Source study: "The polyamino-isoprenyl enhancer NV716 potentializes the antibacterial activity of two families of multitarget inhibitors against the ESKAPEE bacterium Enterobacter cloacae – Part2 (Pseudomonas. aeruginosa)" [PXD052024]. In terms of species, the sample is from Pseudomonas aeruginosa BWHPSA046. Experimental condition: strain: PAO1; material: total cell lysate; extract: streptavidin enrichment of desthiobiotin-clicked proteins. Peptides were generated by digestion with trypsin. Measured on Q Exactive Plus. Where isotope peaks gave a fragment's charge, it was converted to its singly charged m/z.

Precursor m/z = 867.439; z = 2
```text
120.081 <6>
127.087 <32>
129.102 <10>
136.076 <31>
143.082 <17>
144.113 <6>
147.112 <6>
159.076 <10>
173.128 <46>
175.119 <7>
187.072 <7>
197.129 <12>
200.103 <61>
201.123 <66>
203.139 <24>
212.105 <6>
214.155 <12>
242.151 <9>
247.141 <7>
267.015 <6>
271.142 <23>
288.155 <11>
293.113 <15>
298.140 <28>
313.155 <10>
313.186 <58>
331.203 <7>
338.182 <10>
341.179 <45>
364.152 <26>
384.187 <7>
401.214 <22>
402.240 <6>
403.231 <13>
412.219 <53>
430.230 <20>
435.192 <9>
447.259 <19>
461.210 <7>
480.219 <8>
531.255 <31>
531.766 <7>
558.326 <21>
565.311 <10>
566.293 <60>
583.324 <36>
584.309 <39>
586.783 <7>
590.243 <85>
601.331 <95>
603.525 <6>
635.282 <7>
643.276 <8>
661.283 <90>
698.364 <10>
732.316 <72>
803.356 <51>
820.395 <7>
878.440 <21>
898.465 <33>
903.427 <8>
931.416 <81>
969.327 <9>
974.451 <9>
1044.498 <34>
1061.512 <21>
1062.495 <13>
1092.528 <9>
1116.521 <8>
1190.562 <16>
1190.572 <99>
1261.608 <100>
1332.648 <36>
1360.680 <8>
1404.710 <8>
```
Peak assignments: 203.139 = y2 +IA, 402.240 = y4 +AQ, 201.123 = b2 +TV, 288.155 = b3 +S, 430.230 = b5 +AA, 601.331 = b6 +K[Carbamyl], 898.465 = b9 +PAE, 1190.572 = b11 +YE, 1261.608 = b12 +A, 1332.648 = b13 +A, 313.186 = y3-H2O, 1116.521 = y11-NH3, 341.179 = b4-H2O, 412.219 = b5-H2O, 583.324 = b6-H2O, 584.309 = b6-NH3, 1044.498 = b10-NH3, 586.783 = b11-H2O²⁺, 173.128 = a2, 143.082 = AA internal, 159.076 = SA internal, 200.103 = AQ internal, 214.155 = QI-CO internal, 242.151 = QI internal, 271.142 = AAQ internal, 293.113 = EY internal, 298.140 = PAE internal, 364.152 = AEY internal, 401.214 = SAAK[Carbamyl] internal, 590.243 = PAEYE internal, 661.283 = PAEYEA internal, 136.076 = imm(Y)
What it could be: {"TVSAAK[Carbamyl]PAEYEAAAQIA": 0.90}
Mods: carbamylation on K6 | Elemental formula: C75H120N20O27 | Monoisotopic mass: 1732.8632 Da | Matched intensity: 65% | Bonds covered: 9 of 16 | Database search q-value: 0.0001